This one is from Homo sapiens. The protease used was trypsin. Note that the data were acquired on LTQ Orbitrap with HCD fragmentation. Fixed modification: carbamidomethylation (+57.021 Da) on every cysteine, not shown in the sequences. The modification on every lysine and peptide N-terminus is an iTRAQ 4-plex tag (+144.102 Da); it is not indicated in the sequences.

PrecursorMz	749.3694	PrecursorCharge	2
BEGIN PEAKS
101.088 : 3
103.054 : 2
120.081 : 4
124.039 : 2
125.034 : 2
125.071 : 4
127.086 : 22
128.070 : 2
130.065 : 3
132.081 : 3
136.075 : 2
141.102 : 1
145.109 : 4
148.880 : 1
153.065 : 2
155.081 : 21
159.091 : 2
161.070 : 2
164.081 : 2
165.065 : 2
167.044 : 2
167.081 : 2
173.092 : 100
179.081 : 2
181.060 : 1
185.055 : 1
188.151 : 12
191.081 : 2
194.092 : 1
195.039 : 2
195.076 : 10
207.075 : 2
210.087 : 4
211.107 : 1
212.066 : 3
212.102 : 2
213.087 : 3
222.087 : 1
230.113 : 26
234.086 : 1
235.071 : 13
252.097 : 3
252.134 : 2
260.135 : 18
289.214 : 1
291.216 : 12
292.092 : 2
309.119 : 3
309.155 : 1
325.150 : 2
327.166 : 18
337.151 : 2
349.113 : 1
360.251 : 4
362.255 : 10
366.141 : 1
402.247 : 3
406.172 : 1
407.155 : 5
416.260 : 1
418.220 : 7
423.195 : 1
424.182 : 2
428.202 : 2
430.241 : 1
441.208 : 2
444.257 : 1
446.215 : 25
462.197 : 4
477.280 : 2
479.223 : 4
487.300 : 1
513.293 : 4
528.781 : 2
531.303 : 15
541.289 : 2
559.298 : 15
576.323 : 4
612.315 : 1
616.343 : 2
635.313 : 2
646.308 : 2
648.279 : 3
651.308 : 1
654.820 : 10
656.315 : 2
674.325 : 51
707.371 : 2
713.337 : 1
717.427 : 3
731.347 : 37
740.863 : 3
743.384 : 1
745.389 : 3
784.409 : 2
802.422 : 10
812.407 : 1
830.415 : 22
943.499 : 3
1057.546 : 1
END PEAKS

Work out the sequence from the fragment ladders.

Taking the precursor at m/z 749.3694 with its charge of 2+, we get a neutral mass of 1496.724 Da.

y series, C-terminal end first, starting from the mass of water plus a proton (19.018):
y2 173.092: +154.074 = perhaps G + P (order unknown)
y3 230.113: +57.021 = G
y4 327.166: +97.053 = P
y5 441.208: +114.042 = N
Between the last y ion and the whole peptide (MH+): 1056.52 = an open gap

The b-ion series, read from the N-terminus, with a start of 1.007 (one proton):
b1 260.135: +259.128 = D with the terminal +144.10
b2 446.215: +186.080 = W
b3 559.298: +113.083 = L/I
b4 674.325: +115.027 = D
b5 731.347: +57.022 = G
b6 830.415: +99.068 = V
b7 943.499: +113.084 = L/I
b8 1057.546: +114.047 = N

Together the steps give DWLDGVLNNPG<154.074>, with each open stretch written as its mass. I and L are not distinguished.

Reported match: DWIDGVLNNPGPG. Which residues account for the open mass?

The gap of 154.074 is PG, calculated 154.074.
Peptide mass: 1496.738 Da (calculated).

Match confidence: 90%
Interpreted peaks: 173.09 = y2; 674.33 = b4; 731.35 = b5; 230.11 = y3; 446.22 = b2; 830.42 = b6; 155.08 = y2-H2O; 327.17 = y4; 260.14 = b1; 559.30 = b3; 531.30 = a3; 802.42 = a6; 418.22 = a2; 145.11 = tag ion; 740.86 = p-NH3++; 943.50 = b7; 441.21 = y5; 159.09 = imm. W; 656.32 = b4-H2O; 212.10 = y3-H2O; 424.18 = y5-NH3; 541.29 = b3-H2O; 252.13 = int(PGP); 428.20 = b2-H2O; 713.34 = b5-H2O; 812.41 = b6-H2O; 309.16 = y4-H2O; 1057.55 = b8; 651.31 = y7-NH3